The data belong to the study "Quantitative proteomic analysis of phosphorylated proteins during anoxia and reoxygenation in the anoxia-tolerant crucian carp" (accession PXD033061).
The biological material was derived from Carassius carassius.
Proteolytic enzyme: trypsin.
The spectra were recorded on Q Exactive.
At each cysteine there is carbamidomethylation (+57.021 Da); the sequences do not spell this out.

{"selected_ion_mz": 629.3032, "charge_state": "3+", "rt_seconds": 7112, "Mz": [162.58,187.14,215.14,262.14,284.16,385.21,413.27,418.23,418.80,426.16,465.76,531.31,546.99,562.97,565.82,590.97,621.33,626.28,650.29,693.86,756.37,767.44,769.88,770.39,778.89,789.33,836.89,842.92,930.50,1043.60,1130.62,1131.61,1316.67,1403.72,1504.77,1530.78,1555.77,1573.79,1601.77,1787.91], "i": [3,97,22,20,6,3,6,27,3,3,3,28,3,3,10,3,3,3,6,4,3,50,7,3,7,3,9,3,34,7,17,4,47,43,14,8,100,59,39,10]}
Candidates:
#1 TLS(+79.97)TSGESLYHVLGVDK: 0.70
#2 TLST(+79.97)SGESLYHVLGVDK: 0.15
#3 TLSTS(+79.97)GESLYHVLGVDK: 0.10
These differ only in where the modification sits.
Source protein: DnaJ homolog subfamily C member 5 (LOC113076448, A0A6P6N773) | Location: 9-25 | Neutral mass: 1884.888 Da
Peak annotations, assuming the first: y2 +DK = 262.14, y4 +GV = 418.23, y5 +L = 531.31, y7 +HV = 767.44, y8 +Y = 930.50, y8^2 = 465.76, y9 +L = 1043.60, y10 +S = 1130.62, y10^2 = 565.82, y12 +GE = 1316.67, y13 +S = 1403.72, y14 +T = 1504.77, b2 +TL = 215.14, y11-H2O^2 = 621.33, y13-NH3^2 = 693.86, y15-H3PO4 = 1573.79, b3-H3PO4 = 284.16, b4-H3PO4 = 385.21, a2 = 187.14